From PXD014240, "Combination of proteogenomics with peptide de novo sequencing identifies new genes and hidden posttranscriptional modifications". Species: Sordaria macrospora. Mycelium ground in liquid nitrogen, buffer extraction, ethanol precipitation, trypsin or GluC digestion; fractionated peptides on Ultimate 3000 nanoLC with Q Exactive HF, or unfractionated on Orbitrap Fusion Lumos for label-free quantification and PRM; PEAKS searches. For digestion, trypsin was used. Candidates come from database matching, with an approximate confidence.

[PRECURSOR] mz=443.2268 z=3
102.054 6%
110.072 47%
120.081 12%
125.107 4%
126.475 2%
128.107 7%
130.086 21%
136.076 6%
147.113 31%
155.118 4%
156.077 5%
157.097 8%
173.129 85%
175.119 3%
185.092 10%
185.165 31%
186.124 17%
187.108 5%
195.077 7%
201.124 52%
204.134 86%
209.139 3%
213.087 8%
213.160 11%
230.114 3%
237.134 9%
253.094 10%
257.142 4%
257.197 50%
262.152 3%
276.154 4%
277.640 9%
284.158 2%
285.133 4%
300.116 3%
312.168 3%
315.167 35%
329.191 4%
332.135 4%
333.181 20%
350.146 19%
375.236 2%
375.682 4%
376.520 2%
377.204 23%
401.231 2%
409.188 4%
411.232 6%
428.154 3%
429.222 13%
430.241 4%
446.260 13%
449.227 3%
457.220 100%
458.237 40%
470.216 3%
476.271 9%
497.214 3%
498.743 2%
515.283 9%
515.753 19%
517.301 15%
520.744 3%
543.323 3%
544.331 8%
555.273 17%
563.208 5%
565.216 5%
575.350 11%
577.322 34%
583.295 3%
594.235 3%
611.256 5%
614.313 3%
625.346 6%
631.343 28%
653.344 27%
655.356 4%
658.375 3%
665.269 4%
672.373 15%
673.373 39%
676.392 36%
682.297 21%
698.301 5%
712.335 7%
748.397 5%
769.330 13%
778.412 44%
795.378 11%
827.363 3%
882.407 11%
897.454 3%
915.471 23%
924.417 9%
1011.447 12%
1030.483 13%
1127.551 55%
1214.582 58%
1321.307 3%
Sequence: ISPDHFNALEGK
Match confidence: 0.99
Mass error: +1.3 ppm
Share of listed intensity explained: 56%
Bond coverage: 11 of 11
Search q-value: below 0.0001
Protein: ECM29 protein (SMACR_01454, A0A8S8ZUE5)
Location: 1457-1468
Species: Sordaria macrospora
Observed mass: 1326.659 Da
Ion assignments: 102.054 E immonium | 110.072 H immonium | 120.081 F immonium | 130.086 y1-NH3 | 147.113 y1 | 157.097 SP-CO internal | 173.129 a2 | 185.092 SP internal | 186.124 y2-H2O | 187.108 y2-NH3 | 201.124 b2 | 204.134 y2 | 213.087 PD internal | 253.094 DH internal | 257.142 HF-CO internal | 285.133 HF internal | 315.167 y3-H2O | 333.181 y3 | 350.146 PDH internal | 376.520 y10+++ | 446.260 y4 | 449.227 y8-H2O++ | 458.237 y8++ | 470.216 HFNA internal | 497.214 PDHF internal | 515.753 y9++ | 517.301 y5 | 555.273 y10-H2O++ | 611.256 PDHFN internal | 614.313 y6-NH3 | 631.343 y6 | 682.297 PDHFNA internal | 778.412 y7 | 882.407 b8 | 897.454 y8-H2O | 915.471 y8 | 1127.551 y10 | 1214.582 y11
Probable co-eluting peptide: HVGYPVVTVTEK [z=3] - 237.134 b2 | 276.154 y2 | 377.204 y3 | 457.220 b4 | 476.271 y4 | 577.322 y5 | 653.344 b6 | 676.392 y6